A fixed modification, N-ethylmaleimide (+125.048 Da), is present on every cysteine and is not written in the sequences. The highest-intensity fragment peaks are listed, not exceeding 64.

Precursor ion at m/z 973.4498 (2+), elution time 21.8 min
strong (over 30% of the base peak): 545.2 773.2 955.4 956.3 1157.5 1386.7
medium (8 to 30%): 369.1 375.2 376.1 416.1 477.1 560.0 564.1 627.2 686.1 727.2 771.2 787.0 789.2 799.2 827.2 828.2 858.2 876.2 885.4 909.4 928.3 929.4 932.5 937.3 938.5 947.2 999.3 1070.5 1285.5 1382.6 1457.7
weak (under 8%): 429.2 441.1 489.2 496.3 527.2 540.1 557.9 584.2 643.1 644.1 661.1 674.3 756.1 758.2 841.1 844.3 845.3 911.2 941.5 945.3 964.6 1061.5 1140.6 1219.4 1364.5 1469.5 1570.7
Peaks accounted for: y4 at 477.1, y5 at 564.1, y6 at 727.2, y7 at 828.2, y8 at 885.4, y9 at 999.3, y10 at 1070.5, y11 at 1157.5, y12 at 1285.5, y13 at 1386.7, y14 at 1457.7, y15 at 1570.7, b4 at 489.2, b5 at 560.0, b6 at 661.1, b7 at 789.2, b8 at 876.2, b9 at 947.2, b10 at 1061.5, b12 at 1219.4, b13 at 1382.6, b14 at 1469.5, b7-H2O at 771.2, b8-H2O at 858.2, b9-H2O at 929.4, b13-H2O at 1364.5, prec-H2O^2 at 964.6
Sequence: M[Oxidation]VELATQSANGTYSSTNR 99%
PTMs: oxidation on M1
Molecular formula: C78H128N24O32S
Error: +0.2 ppm
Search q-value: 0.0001
Precursor neutral mass: 1944.885 Da

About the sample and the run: Proteolysis: trypsin. Fragmentation by CID; spectra measured on Orbitrap Fusion Lumos. Expect fragment mass errors of up to 0.5 m/z.